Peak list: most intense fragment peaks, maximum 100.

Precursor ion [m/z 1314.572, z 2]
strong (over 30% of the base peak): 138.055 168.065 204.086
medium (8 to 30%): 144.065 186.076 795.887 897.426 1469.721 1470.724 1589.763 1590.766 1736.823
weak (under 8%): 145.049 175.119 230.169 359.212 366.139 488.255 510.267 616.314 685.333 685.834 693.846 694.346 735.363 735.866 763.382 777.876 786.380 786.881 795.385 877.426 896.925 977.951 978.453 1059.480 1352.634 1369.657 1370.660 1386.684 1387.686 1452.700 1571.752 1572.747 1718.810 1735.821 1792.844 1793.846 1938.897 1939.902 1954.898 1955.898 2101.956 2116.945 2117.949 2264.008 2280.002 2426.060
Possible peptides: {"[+229.1629]-EEQFN[+1241.4545]STFR": "90%"}
Formula: C106[13C]4H171N18[15N]O54
Calculated monoisotopic mass: 2627.1323 Da
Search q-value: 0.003
Residues whose order the peaks leave open: S6-F8
Fragment assignments: oxonium HexNAc fragment = 138.055; oxonium HexNAc fragment = 144.065; oxonium HexNAc-2H2O = 168.065; y1 = 175.119; oxonium HexNAc-H2O = 186.076; oxonium HexNAc = 204.086; cleaved tag = 230.169; b1 = 359.212; oxonium HexHexNAc = 366.139; b2 = 488.255; y4 = 510.267; b3 = 616.314; Y0++ = 693.846; Y0++ 13C = 694.346; b4 = 763.382; Y1++ = 795.385; Y1++ 13C = 795.887; b5 = 877.426; Y2++ = 896.925; Y3++ = 977.951; Y0 = 1386.684; Y0 13C = 1387.686; Y1 = 1589.763; Y1 13C = 1590.766; Y1+Fuc = 1735.821; Y1+Fuc 13C = 1736.823; Y2 = 1792.844; Y2+Fuc = 1938.897; Y3 = 1954.898; Y4 = 2116.945

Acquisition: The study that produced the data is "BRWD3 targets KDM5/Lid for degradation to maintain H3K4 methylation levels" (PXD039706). Species sampled: Drosophila melanogaster. Conditions of this sample: material: embryos; time: 18-24 h after egg laying; extract: anti-HA immunoprecipitation; mixed conditions: BRWD3-HA IP and Oregon-R control IP, 3 replicates each. Protease for the digest: trypsin. Acquisition details: instrument Orbitrap Fusion, fragmentation HCD.